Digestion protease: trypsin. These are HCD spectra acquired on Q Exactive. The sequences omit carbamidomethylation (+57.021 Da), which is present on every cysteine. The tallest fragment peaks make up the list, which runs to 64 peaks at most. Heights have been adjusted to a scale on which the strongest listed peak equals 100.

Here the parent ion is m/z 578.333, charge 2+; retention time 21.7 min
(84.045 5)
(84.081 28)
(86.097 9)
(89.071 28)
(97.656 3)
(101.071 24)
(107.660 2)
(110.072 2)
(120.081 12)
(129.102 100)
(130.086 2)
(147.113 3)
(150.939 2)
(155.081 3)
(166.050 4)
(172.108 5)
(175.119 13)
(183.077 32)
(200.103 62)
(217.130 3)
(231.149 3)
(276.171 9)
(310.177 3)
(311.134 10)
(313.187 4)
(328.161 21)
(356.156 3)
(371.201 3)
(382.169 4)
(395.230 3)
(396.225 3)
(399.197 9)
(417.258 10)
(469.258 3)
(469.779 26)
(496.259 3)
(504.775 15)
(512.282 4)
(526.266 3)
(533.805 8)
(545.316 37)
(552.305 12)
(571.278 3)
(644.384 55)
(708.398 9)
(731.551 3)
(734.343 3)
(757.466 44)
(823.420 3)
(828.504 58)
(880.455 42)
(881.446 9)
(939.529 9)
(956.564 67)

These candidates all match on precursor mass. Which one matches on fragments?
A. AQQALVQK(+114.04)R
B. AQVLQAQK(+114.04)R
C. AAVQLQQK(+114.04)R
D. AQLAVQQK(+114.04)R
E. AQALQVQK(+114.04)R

A. Matched b and y ions: 11 for A, 5 for B, 3 for C, 6 for D and 7 for E.

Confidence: confident, 99%
Peak annotations: 84.045 is imm(Q-17), 86.097 is imm(L/I), 101.071 is imm(Q), 172.108 is a2, 175.119 is y1, 183.077 is b2-17, 200.103 is b2, 311.134 is b3-17, 313.187 is internal QAL, 328.161 is b3, 371.201 is a4, 382.169 is b4-17, 399.197 is b4, 417.258 is y2, 512.282 is b5, 545.316 is y3, 644.384 is y4, 757.466 is y5, 828.504 is y6, 939.529 is y7-17, 956.564 is y7